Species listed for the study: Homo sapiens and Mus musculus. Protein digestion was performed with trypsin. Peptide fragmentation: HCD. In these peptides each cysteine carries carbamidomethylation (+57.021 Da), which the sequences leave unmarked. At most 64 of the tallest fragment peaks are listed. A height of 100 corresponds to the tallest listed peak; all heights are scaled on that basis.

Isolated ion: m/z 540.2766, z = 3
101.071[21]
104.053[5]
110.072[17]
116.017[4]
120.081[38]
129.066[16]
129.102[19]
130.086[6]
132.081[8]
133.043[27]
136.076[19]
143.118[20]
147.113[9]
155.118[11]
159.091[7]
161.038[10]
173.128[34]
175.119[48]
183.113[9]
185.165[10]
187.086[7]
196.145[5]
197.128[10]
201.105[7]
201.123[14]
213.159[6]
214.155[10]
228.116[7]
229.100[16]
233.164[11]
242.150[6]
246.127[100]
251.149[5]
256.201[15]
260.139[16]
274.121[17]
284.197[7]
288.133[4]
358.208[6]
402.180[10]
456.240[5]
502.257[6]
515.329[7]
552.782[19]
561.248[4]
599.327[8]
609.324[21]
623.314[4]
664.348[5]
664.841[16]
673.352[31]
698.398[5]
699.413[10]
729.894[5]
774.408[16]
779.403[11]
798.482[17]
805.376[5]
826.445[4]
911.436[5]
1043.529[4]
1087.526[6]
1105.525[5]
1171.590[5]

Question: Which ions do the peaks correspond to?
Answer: 175.119 is y1 +R, 502.257 is y8²⁺, 552.782 is y9²⁺ +T, 609.324 is y10²⁺ +I, 673.352 is y11²⁺ +Q, 729.894 is y12²⁺ +L, 274.121 is b2 +CL, 402.180 is b3 +Q, 599.327 is y5-NH3, 698.398 is y6-NH3, 826.445 is y7-NH3, 1087.526 is y9-NH3, 664.348 is y11-H2O²⁺, 664.841 is y11-NH3²⁺, 133.043 is a1, 246.127 is a2, 101.071 is Q immonium

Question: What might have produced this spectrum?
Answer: CLQITCQVGRLDR [0.99]

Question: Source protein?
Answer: Integrin alpha-V (Itgav, P43406, Mus musculus), residues 905 to 917.

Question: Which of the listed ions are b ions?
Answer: b2 and b3.

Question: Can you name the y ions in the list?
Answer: y1, y8, y9, y10, y11 and y12.

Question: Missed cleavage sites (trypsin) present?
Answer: Cleavage was missed after R10, for a total of 1.